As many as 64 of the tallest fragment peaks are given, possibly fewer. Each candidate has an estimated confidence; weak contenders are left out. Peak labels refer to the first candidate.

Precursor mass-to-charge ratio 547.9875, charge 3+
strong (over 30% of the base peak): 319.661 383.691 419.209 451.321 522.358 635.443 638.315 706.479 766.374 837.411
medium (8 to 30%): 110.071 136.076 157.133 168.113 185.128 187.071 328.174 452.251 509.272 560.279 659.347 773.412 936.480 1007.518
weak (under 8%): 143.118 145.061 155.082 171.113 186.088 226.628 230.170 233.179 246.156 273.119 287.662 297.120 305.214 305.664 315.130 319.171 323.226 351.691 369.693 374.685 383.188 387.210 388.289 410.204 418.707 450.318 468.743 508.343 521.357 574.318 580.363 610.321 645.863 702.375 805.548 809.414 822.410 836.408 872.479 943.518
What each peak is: 451.321: y1, 522.358: y2, 635.443: y3, 706.479: y4, 805.548: y5, 452.251: b1, 509.272: b2, 638.315: b3, 766.374: b4, 837.411: b5, 936.480: b6, 1007.518: b7, 574.318: b3-CH4SO, 702.375: b4-CH4SO, 773.412: b5-CH4SO, 872.479: b6-CH4SO, 943.518: b7-CH4SO, 610.321: a3, 809.414: a5, 143.118: AV-CO internal, 157.133: AL-CO internal, 171.113: AV internal, 185.128: AL internal, 187.071: GE internal, 297.120: GEQ-H2O internal, 315.130: GEQ internal, 305.214: cleaved tag
Call: (tmtpro)-M(ox)GEQAVALAK(tmtpro) 99%
Modified residues: a TMTpro tag on the N-terminus, oxidation on M1 and a TMTpro tag on K10; Elemental formula: C59[13C]14H126N14[15N]4O21S; Matched intensity: 60%; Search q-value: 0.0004; Source protein: Propionyl-CoA carboxylase alpha chain, mitochondrial (Pcca, Q91ZA3); Protein positions: 312-321; Taxon: Mus musculus; Order not shown by the fragments: none

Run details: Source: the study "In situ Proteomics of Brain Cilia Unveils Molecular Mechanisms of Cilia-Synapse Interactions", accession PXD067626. Organism: Mus musculus. Streptavidin bead enrichment of biotinylated proteins, on-bead trypsin digestion, TMTpro labelling, pooling, high-pH reversed-phase fractionation (6 or 12 fractions); nanoLC on Accucore C18 with FAIMS on Orbitrap Exploris 480 or Ascend, HCD MS2. Sample details: extract: streptavidin-enriched biotinylated proteins; fraction: fraction 5. The digest was prepared with trypsin. Fragmentation = HCD.